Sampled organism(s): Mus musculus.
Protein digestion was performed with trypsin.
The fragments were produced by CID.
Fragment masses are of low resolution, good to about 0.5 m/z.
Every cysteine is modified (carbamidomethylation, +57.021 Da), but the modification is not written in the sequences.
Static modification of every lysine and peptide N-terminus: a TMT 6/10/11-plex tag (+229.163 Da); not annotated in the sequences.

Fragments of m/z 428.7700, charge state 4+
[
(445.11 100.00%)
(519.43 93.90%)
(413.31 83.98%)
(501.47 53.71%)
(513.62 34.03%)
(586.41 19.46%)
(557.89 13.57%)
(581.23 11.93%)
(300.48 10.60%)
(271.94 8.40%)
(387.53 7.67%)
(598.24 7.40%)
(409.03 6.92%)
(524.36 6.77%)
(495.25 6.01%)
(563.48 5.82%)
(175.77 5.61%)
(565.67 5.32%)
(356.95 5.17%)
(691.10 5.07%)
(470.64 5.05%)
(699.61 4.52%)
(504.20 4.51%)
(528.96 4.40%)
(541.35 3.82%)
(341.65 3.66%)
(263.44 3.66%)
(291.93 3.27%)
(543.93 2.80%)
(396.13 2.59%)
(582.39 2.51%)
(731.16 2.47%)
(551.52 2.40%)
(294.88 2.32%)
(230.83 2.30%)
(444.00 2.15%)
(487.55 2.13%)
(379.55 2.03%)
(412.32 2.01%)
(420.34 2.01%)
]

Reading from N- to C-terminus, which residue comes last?
R, arginine.

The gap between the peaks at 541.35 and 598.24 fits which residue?
Gap: 56.89 | Match: glycine (G) | Residue mass: 57.02

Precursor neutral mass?
Evaluating 4 × (m/z − 1.00728) gives 1711.051 Da.

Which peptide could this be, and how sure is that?
KGEDILGPLRR, probability 0.99

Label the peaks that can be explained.
445.11 [b(4) 2+], 501.47 [b(5) 2+], 513.62 [b(10) 3+], 524.36 [y(4)-NH3], 541.35 [y(4)], 557.89 [b(6) 2+], 563.48 [y(10) 2+], 581.23 [y(5)-NH3], 582.39 [y(5)-NH3 isotope], 586.41 [b(7) 2+], 598.24 [y(5)]

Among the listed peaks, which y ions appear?
y4, y5 and y10.

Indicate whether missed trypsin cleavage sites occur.
2, C-terminal to K1 and R10.

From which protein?
Methionine--tRNA ligase, cytoplasmic (Mars1, Q68FL6), residues 109 to 119.

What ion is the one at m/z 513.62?
The peak at m/z 513.62 is b(10) 3+: the first 10 residues (KGEDILGPLR), charge 3+.